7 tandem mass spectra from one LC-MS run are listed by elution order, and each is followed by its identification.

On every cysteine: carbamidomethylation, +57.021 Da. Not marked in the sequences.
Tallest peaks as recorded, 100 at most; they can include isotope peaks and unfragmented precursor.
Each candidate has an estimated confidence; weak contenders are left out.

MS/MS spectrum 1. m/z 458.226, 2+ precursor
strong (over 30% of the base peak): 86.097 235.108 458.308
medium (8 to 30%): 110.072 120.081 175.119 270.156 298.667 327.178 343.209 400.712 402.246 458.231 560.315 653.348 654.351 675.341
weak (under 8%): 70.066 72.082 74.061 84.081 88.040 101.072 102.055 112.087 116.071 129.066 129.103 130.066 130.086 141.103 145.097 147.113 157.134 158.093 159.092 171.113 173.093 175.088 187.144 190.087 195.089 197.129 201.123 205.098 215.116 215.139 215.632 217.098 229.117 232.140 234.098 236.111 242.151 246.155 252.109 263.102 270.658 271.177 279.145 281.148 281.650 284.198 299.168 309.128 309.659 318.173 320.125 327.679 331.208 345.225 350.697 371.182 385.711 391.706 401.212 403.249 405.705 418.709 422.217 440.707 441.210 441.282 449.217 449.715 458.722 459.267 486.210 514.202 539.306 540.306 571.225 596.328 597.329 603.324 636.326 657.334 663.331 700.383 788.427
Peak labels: 175.119 y1, 232.140 y2, 345.225 y3, 402.246 y4, 539.306 y5, 270.156 y5(2+), 596.328 y6, 298.667 y6(2+), 653.348 y7, 327.178 y7(2+), 400.712 y8(2+), 263.102 b2, 320.125 b3, 514.202 b5, 571.225 b6, 158.093 y1-NH3, 215.116 y2-NH3, 636.326 y7-NH3, 88.040 a1, 235.108 a2, 486.210 a5, 449.217 parent-H2O(2+), 449.715 parent-NH3(2+), 171.113 int(GI), 195.089 int(GH), 205.098 int(FG), 252.109 int(GGH), 309.128 int(GGHG), 86.097 imm L/I, 110.072 imm H, 112.087 imm R-NH3, 120.081 imm F, 236.111 a2 iso1, 270.658 y5(2+) iso1, 299.168 y6(2+) iso1, 327.679 y7(2+) iso1, 401.212 y8(2+) iso1, 403.249 y4 iso1, 540.306 y5 iso1, 597.329 y6 iso1, 654.351 y7 iso1
Best hit: DFGGHGIGR, probability 0.99
Calculated monoisotopic mass: 914.4359 Da
Cleavages seen: 8 of 8
From protein: Methionine aminopeptidase (map, Q0RJD0)
Position in protein: 169-177
Residues the ladder does not order: none
Another precursor seems to contribute: GALDTQGVR (2+), giving 129.066 b2, 242.151 b3, 331.208 y3, 459.267 y4, 560.315 y5, 675.341 y6, 788.427 y7

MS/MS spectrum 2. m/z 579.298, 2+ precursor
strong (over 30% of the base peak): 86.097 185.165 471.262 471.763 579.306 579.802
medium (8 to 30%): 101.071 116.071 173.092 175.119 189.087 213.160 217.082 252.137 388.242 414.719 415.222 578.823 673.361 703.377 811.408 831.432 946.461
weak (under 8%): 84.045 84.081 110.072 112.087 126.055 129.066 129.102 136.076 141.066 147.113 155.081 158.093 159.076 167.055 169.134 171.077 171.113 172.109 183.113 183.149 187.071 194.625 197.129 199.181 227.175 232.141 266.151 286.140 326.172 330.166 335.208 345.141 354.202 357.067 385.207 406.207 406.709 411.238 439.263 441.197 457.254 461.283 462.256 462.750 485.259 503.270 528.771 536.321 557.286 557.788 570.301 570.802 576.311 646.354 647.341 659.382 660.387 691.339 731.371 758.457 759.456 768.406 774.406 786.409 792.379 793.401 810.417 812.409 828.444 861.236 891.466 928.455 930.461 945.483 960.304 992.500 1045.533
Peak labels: 175.119 y1, 232.141 y2, 388.242 y3, 503.270 y4, 414.719 y7(2+), 471.262 y8(2+), 528.771 y9(2+), 217.082 b2, 330.166 b3, 158.093 y1-NH3, 485.259 y4-H2O, 810.417 y7-H2O, 811.408 y7-NH3, 406.207 y7-NH3(2+), 462.256 y8-H2O(2+), 462.750 y8-NH3(2+), 189.087 a2, 326.172 int(DLP), 441.197 int(PLDD), 86.097 imm L/I, 112.087 imm R-NH3, 406.709 y7-NH3(2+) iso1, 415.222 y7(2+) iso1, 471.763 y8(2+) iso1, 812.409 y7-NH3 iso1
Best hit: TDLPLDDRGR, probability 0.99
Calculated monoisotopic mass: 1156.5836 Da
Cleavages seen: 7 of 9
From protein: NADH dehydrogenase (FRAAL6227, Q0RCH4)
Position in protein: 278-287
Residues the ladder does not order: P4-D6

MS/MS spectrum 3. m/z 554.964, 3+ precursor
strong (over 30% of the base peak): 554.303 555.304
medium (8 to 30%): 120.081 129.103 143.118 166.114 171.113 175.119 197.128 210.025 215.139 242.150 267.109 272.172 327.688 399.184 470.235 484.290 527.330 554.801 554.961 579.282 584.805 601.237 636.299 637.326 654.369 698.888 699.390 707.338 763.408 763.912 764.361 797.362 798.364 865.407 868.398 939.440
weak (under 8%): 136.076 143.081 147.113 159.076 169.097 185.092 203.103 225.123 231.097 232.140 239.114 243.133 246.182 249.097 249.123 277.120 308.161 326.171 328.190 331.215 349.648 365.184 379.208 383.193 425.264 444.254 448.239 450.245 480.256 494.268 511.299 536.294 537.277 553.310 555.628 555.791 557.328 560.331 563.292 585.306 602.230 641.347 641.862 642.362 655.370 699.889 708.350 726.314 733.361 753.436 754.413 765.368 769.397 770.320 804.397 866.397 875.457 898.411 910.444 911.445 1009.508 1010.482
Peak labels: 175.119 y1, 331.215 y2, 166.114 y2(2+), 654.369 y5, 327.688 y5(2+), 753.436 y6, 560.331 y10(2+), 641.862 y11(2+), 698.888 y12(2+), 763.408 y13(2+), 267.109 b2, 601.237 b5, 349.648 b6(2+), 797.362 b7, 399.184 b7(2+), 910.444 b8, 1009.508 b9, 754.413 y13-H2O(2+), 249.097 b2-H2O, 239.114 a2, 554.961 parent(3+), 480.256 int(PPER), 136.076 imm Y, 328.190 y5(2+) iso1, 642.362 y11(2+) iso1, 655.370 y5 iso1, 699.390 y12(2+) iso1, 699.889 y12(2+) iso2, 763.912 y13(2+) iso1, 798.364 b7 iso1, 911.445 b8 iso1
Best hit: HENYGPVIVPPERR, probability 0.99
Calculated monoisotopic mass: 1661.8638 Da
Cleavages seen: 11 of 13
From protein: 5-amino-6-(5-phosphoribosylamino)uracil reductase (Riboflavin biosynthesis protein ribD) (ribD, Q0RNX4)
Position in protein: 119-132
Residues the ladder does not order: P10-E12
Another precursor seems to contribute: ELTGAGMSDVK (2+), giving 147.113 y1, 243.133 b2, 246.182 y2, 448.239 y4, 579.282 y5, 636.299 y6, 707.338 y7, 764.361 y8, 865.407 y9

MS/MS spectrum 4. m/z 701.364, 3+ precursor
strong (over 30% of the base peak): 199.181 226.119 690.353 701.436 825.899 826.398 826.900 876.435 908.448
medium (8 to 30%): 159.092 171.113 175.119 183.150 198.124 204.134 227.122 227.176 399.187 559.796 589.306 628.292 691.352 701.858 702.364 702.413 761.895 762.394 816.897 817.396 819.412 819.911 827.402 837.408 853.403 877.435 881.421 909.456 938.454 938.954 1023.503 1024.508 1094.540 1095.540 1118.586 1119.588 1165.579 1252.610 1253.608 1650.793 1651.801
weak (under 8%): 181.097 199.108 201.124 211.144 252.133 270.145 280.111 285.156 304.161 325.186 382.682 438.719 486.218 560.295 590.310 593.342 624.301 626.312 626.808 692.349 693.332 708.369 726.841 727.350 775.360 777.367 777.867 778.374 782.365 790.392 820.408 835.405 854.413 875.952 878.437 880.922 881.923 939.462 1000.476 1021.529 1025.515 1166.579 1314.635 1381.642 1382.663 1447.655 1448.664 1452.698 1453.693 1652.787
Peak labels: 204.134 y2, 589.306 y6, 690.353 y7, 876.435 y8, 438.719 y8(2+), 1023.503 y9, 1094.540 y10, 1165.579 y11, 1252.610 y12, 1381.642 y13, 1452.698 y14, 726.841 y14(2+), 777.367 y15(2+), 1650.793 y16, 825.899 y16(2+), 938.454 y18(2+), 227.176 b2, 816.897 y16-H2O(2+), 880.922 y17-H2O(2+), 881.421 y17-NH3(2+), 199.181 a2, 181.097 int(PT-H2O), 183.150 int(LP-CO), 198.124 int(PQ-CO), 199.108 int(PT), 211.144 int(LP), 226.119 int(PQ), 252.133 int(PTA-H2O), 270.145 int(PTA), 399.187 int(PTAE), 486.218 int(PTAES), 624.301 int(PQPTAE), 159.092 imm W, 227.122 int(PQ) iso1, 590.310 y6 iso1, 691.352 y7 iso1, 692.349 y7 iso2, 727.350 y14(2+) iso1, 777.867 y15(2+) iso1, 778.374 y15(2+) iso2, 817.396 y16-H2O(2+) iso1, 826.398 y16(2+) iso1, 826.900 y16(2+) iso2, 827.402 y16(2+) iso3, 877.435 y8 iso1, 878.437 y8 iso2, 881.923 y17-NH3(2+) iso1, 938.954 y18(2+) iso1, 939.462 y18(2+) iso2, 1024.508 y9 iso1, 1025.515 y9 iso2, 1095.540 y10 iso1, 1166.579 y11 iso1, 1253.608 y12 iso1, 1453.693 y14 iso1, 1651.801 y16 iso1
Best hit: LLPQPTAESAAFWTGGRDGK, probability 0.99
Calculated monoisotopic mass: 2101.0593 Da
Cleavages seen: 13 of 19
From protein: DUF35 domain-containing protein (FRAAL3492, Q0RK24)
Position in protein: 22-41
Residues the ladder does not order: P3-Q4, G15-D18, G19-K20
Another precursor seems to contribute: VANPIAEDAAYLR (2+), giving 171.113 b2, 175.119 y1, 285.156 b3, 593.342 y5, 708.369 y6, 837.408 y7, 908.448 y8, 1021.529 y9, 1118.586 y10

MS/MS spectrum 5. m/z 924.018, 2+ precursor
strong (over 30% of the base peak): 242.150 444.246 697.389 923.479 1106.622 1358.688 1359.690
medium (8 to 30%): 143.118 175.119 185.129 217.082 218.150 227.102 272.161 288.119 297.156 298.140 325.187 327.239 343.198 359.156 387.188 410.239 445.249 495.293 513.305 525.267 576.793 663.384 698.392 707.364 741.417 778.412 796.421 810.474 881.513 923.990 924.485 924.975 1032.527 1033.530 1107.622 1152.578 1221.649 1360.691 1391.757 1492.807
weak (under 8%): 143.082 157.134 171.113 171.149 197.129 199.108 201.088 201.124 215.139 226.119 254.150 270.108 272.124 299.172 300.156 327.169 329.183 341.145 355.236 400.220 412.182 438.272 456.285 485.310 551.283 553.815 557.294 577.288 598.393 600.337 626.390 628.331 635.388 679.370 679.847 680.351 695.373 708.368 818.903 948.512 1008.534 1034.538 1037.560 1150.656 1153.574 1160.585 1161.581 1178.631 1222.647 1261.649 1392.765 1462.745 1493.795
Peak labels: 218.150 y2, 444.246 y4, 600.337 y6, 697.389 y7, 810.474 y8, 881.513 y9, 1106.622 y11, 553.815 y11(2+), 1221.649 y12, 1391.757 y14, 1492.807 y15, 185.129 b2, 242.150 b3, 355.236 b4, 456.285 b5, 513.305 b6, 626.390 b7, 741.417 b8, 1037.560 b11, 1150.656 b12, 201.124 y2-NH3, 329.183 y3-H2O, 438.272 b5-H2O, 495.293 b6-H2O, 948.512 b10-H2O, 157.134 a2, 327.239 a4, 485.310 a6, 598.393 a7, 143.118 int(GI-CO), 171.113 int(GI), 197.129 int(VP), 199.108 int(PE-CO), 201.088 int(EA), 215.139 int(IT), 226.119 int(PQ), 227.102 int(PE), 254.150 int(PGV), 272.161 int(GIT), 297.156 int(PQA), 298.140 int(PEA), 341.145 int(DPQ), 343.198 int(AGIT), 387.188 int(TGLD), 410.239 int(PQAL), 412.182 int(DPQA), 551.283 int(PGVPEA), 445.249 y4 iso1, 698.392 y7 iso1, 1107.622 y11 iso1, 1222.647 y12 iso1, 1392.765 y14 iso1
Best hit: LAGITGLDPQALPGVPEAK, probability 0.99
Calculated monoisotopic mass: 1846.0200 Da
Cleavages seen: 13 of 18
From protein: Phosphotransacetylase (FRAAL6080, Q0RCX0)
Position in protein: 85-103
Residues the ladder does not order: L1-A2, P9-Q10, G14-V15, P16-E17, A18-K19

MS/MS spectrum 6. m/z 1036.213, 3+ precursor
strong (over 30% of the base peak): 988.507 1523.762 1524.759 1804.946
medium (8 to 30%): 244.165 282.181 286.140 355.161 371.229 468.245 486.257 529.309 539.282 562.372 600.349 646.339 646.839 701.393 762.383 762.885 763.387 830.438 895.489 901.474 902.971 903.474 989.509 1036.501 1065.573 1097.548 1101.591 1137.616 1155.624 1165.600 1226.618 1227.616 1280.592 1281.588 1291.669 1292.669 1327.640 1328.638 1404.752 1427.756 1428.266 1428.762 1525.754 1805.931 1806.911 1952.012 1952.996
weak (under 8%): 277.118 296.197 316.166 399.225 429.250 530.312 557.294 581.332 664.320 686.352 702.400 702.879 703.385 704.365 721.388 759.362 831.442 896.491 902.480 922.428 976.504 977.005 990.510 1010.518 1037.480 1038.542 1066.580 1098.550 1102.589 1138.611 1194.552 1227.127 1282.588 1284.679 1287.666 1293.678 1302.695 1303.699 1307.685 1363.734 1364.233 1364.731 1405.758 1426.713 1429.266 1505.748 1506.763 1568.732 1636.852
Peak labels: 244.165 y2, 895.489 y8, 1010.518 y9, 1097.548 y10, 1327.640 y12, 664.320 y12(2+), 1426.713 y13, 1523.762 y14, 762.383 y14(2+), 1636.852 y15, 1804.946 y17, 902.971 y17(2+), 1952.012 y18, 976.504 y18(2+), 286.140 b3, 399.225 b4, 486.257 b5, 1155.624 b12, 1302.695 b13, 1505.748 y14-H2O, 468.245 b5-H2O, 581.332 b6-H2O, 1038.542 b11-H2O, 1137.616 b12-H2O, 1284.679 b13-H2O, 371.229 a4, 282.181 int(PAI), 316.166 int(FPA), 429.250 int(FPAI), 762.885 y14(2+) iso1, 763.387 y14(2+) iso2, 896.491 y8 iso1, 903.474 y17(2+) iso1, 977.005 y18(2+) iso1, 1098.550 y10 iso1, 1138.611 b12-H2O iso1, 1303.699 b13 iso1, 1328.638 y12 iso1, 1506.763 y14-H2O iso1, 1524.759 y14 iso1, 1525.754 y14 iso2
Best hit: LGDISIGGIETVFPAIPVTESDGTTTYKPK, probability 0.99
Calculated monoisotopic mass: 3105.6122 Da
Cleavages seen: 13 of 29
From protein: Cytochrome bc1 complex Rieske iron-sulfur subunit (qcrA, Q0RFJ3)
Position in protein: 270-299
Residues the ladder does not order: L1-D3, I6-V12, P14-A15, T19-E20, G23-K28, P29-K30

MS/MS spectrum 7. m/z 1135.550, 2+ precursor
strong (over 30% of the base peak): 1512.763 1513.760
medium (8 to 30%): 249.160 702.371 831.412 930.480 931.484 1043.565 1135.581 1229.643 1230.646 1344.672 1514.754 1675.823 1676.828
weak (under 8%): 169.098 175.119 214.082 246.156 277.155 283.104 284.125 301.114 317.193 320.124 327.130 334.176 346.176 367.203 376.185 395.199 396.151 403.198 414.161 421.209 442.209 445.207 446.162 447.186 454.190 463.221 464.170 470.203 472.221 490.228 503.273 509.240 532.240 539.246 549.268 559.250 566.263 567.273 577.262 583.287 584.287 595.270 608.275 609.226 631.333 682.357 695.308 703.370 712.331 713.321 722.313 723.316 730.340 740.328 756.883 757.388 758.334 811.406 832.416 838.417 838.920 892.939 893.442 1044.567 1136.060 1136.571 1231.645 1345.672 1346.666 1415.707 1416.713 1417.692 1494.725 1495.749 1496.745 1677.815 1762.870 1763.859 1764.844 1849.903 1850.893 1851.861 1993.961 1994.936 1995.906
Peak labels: 175.119 y1, 246.156 y2, 317.193 y3, 503.273 y4, 631.333 y5, 702.371 y6, 831.412 y7, 930.480 y8, 1043.565 y9, 1229.643 y10, 1344.672 y11, 1415.707 y12, 1512.763 y13, 756.883 y13(2+), 1675.823 y14, 838.417 y14(2+), 1762.870 y15, 1849.903 y16, 277.155 b2, 334.176 b3, 421.209 b4, 595.270 b6, 758.334 b7, 403.198 b4-H2O, 490.228 b5-H2O, 577.262 b6-H2O, 740.328 b7-H2O, 249.160 a2, 730.340 a7, 169.098 int(PA), 284.125 int(PAD), 447.186 int(YPAD), 470.203 int(PADW), 583.287 int(PADWI), 682.357 int(PADWIV), 584.287 int(PADWI) iso1, 703.370 y6 iso1, 757.388 y13(2+) iso1, 832.416 y7 iso1, 838.920 y14(2+) iso1, 931.484 y8 iso1, 1044.567 y9 iso1, 1230.646 y10 iso1, 1231.645 y10 iso2, 1345.672 y11 iso1, 1346.666 y11 iso2, 1416.713 y12 iso1, 1513.760 y13 iso1, 1514.754 y13 iso2, 1676.828 y14 iso1, 1763.859 y15 iso1, 1850.893 y16 iso1
Best hit: YLGSSSYPADWIVEAQWAAR, probability 0.99
Calculated monoisotopic mass: 2269.0804 Da
Cleavages seen: 18 of 19
From protein: Aldoketoreductase (FRAAL5526, Q0REF1)
Position in protein: 147-166
Residues the ladder does not order: Y1-L2

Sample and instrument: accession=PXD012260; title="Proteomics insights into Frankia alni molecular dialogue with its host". The sample analysed here came from Frankia alni ACN14a. Recorded for this sample: strain: ACN14a. The proteins were cleaved with trypsin. The experiment used Q Exactive as its mass spectrometer.